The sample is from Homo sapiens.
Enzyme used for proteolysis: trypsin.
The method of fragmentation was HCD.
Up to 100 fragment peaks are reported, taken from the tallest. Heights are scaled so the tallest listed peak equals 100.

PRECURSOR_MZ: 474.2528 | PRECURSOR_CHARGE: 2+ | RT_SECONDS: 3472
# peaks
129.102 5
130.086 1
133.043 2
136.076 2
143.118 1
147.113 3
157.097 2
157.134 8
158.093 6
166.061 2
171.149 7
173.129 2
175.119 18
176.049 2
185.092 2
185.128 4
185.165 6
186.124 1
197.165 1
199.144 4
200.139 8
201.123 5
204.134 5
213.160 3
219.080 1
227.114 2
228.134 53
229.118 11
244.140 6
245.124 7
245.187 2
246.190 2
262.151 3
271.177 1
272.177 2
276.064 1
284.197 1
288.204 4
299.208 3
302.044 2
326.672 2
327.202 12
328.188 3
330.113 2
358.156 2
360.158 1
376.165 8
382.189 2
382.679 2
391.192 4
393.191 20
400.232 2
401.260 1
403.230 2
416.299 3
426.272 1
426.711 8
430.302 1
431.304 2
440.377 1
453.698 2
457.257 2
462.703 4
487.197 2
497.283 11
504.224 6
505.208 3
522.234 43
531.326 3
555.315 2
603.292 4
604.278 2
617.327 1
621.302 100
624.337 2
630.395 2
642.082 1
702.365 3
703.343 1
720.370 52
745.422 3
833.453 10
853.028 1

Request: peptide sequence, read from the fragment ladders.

The precursor, m/z 474.2528 with charge state 2+, has neutral mass 946.491 Da.

We read the y series from the C-terminus, starting from water plus a proton (19.018):
y1 175.119: +156.101 = R
y2 262.151: +87.032 = S
y3 393.191: +131.040 = M
y4 522.234: +129.043 = E
y5 621.302: +99.068 = V
y6 720.370: +99.068 = V
y7 833.453: +113.083 = L/I
What is left from the last y ion to MH+: 114.05 = maybe N, or G + G

b series (read from the N-terminus; start 1.007, a proton):
b2 228.134: +227.127 = a gap consistent with A + R, or L/I + N, or Q + V
b3 327.202: +99.068 = V
b4 426.272: +99.070 = V
b5 555.315: +129.043 = E
What remains between the final b ion and the whole peptide (MH+, less water)? 374.17 = a gap (residues unknown)

Reading, N- to C-terminus: <114.05>LVVEMSR (unresolved stretches are given as masses). L is written for L/I.

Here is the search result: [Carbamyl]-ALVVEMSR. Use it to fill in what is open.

[Carbamyl]-A weighs 114.043, for the gap of 114.05.
Whole peptide: calculated 946.491 Da, measured 946.491.

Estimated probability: 99%
Fragment annotation: 158.093 = y1-NH3 | 171.149 = internal VV-CO | 175.119 = y1 | 185.165 = internal LV-CO | 199.144 = internal VV | 200.139 = a2 | 201.123 = internal VE-CO | 213.160 = internal LV | 219.080 = internal MS | 228.134 = b2 | 229.118 = internal VE | 244.140 = y2-H2O | 245.124 = y2-NH3 | 262.151 = y2 | 299.208 = a3 | 327.202 = b3 | 328.188 = internal VVE | 360.158 = internal VEM | 376.165 = y3-NH3 | 393.191 = y3 | 426.272 = b4 | 504.224 = y4-H2O | 505.208 = y4-NH3 | 522.234 = y4 | 555.315 = b5 | 603.292 = y5-H2O | 604.278 = y5-NH3 | 621.302 = y5 | 702.365 = y6-H2O | 703.343 = y6-NH3 | 720.370 = y6 | 833.453 = y7